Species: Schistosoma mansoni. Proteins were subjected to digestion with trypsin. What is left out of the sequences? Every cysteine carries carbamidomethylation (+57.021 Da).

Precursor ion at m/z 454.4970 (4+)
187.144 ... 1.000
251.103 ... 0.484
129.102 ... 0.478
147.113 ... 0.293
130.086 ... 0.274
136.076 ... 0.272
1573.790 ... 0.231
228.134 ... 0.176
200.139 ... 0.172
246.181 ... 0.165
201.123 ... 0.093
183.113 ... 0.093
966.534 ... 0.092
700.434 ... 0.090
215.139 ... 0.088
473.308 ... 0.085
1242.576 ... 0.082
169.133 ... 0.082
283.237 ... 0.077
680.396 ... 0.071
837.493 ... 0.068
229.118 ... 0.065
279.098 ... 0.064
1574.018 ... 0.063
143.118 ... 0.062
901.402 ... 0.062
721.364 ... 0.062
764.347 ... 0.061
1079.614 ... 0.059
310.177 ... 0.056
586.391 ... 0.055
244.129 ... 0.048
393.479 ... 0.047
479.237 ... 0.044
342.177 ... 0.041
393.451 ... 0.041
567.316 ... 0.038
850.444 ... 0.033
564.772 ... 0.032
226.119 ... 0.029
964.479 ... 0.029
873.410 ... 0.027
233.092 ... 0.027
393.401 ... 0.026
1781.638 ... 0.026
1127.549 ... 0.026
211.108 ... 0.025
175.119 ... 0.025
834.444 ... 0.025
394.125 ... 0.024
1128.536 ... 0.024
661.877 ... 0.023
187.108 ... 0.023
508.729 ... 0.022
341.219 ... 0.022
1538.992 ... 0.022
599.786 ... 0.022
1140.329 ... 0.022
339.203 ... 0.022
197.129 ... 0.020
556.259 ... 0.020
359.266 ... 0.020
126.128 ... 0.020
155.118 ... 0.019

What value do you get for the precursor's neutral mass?
(m/z − 1.00728) × 4 = 1813.959 Da.

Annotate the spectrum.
[(147.113, "y1 +K"), (246.181, "y2 +V"), (359.266, "y3 +I"), (473.308, "y4 +N"), (586.391, "y5 +L"), (700.434, "y6 +N"), (837.493, "y7 +H"), (966.534, "y8 +E"), (1079.614, "y9 +L"), (661.877, "y11++ +DK"), (215.139, "b2 +TL"), (129.102, "y1-H2O"), (130.086, "y1-NH3"), (197.129, "b2-H2O"), (187.144, "a2"), (200.139, "NL-CO internal"), (201.123, "LD-CO internal"), (228.134, "NL internal"), (229.118, "LD internal"), (244.129, "DK internal"), (251.103, "DY-CO internal"), (279.098, "DY internal"), (341.219, "LNI internal"), (342.177, "NLN internal"), (394.125, "DYD internal"), (479.237, "HNLN internal"), (136.076, "immonium Y")]

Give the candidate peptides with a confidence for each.
TLDYDKLEHNLNIVK
Est. probability: 99%
Also possible: none

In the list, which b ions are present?
b2.

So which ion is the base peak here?
m/z 187.144 represents a2, namely the first 2 residues (TL), charge 1+, minus CO.

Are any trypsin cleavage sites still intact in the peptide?
The number of missed sites is 1: after K6.